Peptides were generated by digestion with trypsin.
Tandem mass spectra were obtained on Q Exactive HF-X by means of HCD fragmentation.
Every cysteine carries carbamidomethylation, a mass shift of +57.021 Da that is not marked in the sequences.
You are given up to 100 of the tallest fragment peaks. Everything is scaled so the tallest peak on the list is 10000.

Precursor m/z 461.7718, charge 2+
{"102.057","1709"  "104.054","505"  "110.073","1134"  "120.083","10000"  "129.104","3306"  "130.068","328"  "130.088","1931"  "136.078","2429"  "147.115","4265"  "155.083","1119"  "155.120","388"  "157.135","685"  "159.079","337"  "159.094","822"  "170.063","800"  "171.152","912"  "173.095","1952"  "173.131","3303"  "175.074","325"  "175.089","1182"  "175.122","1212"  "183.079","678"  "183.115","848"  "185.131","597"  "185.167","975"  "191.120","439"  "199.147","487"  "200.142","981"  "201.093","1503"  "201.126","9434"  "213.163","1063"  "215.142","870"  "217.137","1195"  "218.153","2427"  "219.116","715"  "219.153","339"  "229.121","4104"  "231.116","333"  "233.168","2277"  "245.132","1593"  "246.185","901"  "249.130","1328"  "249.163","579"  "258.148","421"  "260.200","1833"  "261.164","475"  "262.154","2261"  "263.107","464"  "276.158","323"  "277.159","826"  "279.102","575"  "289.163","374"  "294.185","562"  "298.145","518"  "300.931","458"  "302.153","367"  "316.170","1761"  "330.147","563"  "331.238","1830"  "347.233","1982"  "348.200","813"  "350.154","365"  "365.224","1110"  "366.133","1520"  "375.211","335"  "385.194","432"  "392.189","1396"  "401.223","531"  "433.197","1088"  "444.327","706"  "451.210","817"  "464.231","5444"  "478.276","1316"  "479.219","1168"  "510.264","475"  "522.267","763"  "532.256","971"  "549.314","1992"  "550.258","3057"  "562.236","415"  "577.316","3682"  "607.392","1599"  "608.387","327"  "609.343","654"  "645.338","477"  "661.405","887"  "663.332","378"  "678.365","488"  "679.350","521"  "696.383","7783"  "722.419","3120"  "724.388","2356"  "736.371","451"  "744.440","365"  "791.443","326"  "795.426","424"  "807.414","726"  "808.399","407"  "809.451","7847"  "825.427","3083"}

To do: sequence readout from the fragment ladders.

A neutral mass of 921.529 Da follows from the precursor at m/z 461.7718 with charge 2+.

The y-ion series, read from the C-terminus, with a start of 19.018 (water plus a proton):
y1 147.115: +128.097 = K
y2 260.200: +113.085 = L/I
y3 331.238: +71.038 = A
y4 444.327: +113.089 = L/I
y5 607.392: +163.065 = Y
y6 722.419: +115.027 = D
y7 809.451: +87.032 = S
Whole peptide (MH+) minus the last y ion: 113.09 = L/I

From the N-terminus, the b series, with one proton (1.007) as its origin:
b2 201.126: +200.119 = a mass that would fit L/I + S, or T + V
b4 479.219: +278.093 = a mass that would fit D + Y, or F + M, or M + M(+15.99)

The peptide comes out as ISDYLAIK, calculated mass 921.517 Da. The mass differences alone cannot distinguish L from I.

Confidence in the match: secure, 99%
Annotation: 129.104 y1-H2O, 130.088 y1-NH3, 136.078 imm Y, 147.115 y1, 173.131 a2, 183.115 b2-H2O, 201.126 b2, 260.200 y2, 298.145 b3-H2O, 331.238 y3, 366.133 int. SDY, 392.189 int. DYL, 444.327 y4, 479.219 b4, 607.392 y5, 645.338 b6-H2O, 722.419 y6, 791.443 y7-H2O, 809.451 y7
Further peaks fit a co-eluting peptide: VEFAMTVK, 2+, precursor 462.75. Ions: 229.121 b2, 246.185 y2, 347.233 y3, 478.276 y4, 549.314 y5, 696.383 y6, 825.427 y7